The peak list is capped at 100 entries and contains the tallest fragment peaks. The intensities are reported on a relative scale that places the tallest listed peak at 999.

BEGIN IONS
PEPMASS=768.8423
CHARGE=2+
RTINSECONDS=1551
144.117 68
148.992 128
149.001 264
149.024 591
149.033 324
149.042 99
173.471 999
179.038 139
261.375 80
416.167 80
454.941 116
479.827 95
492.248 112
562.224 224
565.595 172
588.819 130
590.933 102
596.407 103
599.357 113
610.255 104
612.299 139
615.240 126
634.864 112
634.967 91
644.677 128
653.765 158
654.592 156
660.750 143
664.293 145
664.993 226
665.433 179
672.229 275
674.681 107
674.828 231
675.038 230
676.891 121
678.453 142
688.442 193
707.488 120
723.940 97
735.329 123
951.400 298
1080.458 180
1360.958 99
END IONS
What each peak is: 492.248 is y5, 664.293 is y7, 735.329 is y8, 951.400 is y10, 1080.458 is y11
Top candidate: LSQQESEAGDSGNSK (0.90)
Mods: none | Chemical formula: C59H97N19O29 | Calculated monoisotopic mass: 1535.6700 Da | Explained intensity: 11% | Bonds covered: 5 of 14 | Protein match: EvC complex member EVC (EVC, P57679) | Location: 969-983 | Species: Homo sapiens | Measured neutral mass: 1535.670 Da

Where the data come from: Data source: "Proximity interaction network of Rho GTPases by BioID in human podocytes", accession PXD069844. The sample comes from Homo sapiens. Experimental condition: material: immortalized podocytes, streptavidin pulldown; treatment: BioID bait Rac1; genotype: nucleotide-free mutant. The protease used was trypsin. Acquisition was done on Orbitrap Fusion.